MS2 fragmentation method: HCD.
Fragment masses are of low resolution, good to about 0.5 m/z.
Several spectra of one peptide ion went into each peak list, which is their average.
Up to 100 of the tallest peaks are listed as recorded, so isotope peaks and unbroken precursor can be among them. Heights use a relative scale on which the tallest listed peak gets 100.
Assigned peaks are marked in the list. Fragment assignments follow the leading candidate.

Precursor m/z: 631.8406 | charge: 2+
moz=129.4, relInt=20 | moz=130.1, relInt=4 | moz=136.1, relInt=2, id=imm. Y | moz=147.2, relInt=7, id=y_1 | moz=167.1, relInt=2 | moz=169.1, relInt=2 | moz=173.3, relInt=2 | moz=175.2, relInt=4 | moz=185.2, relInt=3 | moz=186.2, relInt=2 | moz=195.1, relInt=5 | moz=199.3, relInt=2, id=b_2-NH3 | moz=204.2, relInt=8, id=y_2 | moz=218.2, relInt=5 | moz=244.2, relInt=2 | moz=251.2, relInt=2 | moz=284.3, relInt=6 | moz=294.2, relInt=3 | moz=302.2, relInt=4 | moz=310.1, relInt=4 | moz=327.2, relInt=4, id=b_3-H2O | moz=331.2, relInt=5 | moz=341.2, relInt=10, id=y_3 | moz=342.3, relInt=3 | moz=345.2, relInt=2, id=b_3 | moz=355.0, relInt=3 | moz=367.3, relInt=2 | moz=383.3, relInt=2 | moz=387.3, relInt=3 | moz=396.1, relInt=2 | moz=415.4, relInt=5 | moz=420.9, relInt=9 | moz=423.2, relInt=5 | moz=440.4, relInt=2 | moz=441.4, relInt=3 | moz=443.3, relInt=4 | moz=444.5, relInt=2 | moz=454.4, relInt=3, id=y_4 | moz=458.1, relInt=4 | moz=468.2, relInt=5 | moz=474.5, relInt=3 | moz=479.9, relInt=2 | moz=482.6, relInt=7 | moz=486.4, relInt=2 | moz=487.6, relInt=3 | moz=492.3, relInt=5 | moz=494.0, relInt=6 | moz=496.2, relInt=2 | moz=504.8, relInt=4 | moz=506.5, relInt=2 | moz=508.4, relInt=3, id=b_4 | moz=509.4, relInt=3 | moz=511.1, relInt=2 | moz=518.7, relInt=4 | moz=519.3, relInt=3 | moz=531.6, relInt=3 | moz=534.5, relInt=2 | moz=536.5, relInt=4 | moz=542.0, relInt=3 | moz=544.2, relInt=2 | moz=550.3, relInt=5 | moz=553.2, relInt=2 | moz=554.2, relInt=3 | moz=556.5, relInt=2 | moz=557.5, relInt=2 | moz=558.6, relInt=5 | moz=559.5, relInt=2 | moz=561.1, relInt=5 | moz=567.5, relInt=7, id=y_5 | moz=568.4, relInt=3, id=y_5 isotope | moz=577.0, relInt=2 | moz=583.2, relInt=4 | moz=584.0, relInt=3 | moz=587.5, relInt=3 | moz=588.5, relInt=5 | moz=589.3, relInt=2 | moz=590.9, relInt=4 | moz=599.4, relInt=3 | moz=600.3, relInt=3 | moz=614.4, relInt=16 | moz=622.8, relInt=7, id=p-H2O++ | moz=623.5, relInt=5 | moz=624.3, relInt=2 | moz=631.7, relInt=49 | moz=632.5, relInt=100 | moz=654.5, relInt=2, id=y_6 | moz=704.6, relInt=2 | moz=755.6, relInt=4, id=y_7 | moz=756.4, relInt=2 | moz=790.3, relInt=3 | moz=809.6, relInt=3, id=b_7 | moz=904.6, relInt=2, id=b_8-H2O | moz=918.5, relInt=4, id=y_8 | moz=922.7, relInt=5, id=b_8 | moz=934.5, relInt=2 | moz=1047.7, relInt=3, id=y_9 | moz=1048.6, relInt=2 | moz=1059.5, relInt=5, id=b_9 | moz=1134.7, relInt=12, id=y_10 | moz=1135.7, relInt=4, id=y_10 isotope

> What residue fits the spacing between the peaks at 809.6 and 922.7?
The spacing comes out at 113.1. That corresponds to leucine or isoleucine (L/I), residue mass 113.1.

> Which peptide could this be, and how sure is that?
KSEYTSIIHGK, probability 0.99

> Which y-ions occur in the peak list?
y1, y2, y3, y4, y5, y6, y7, y8, y9 and y10.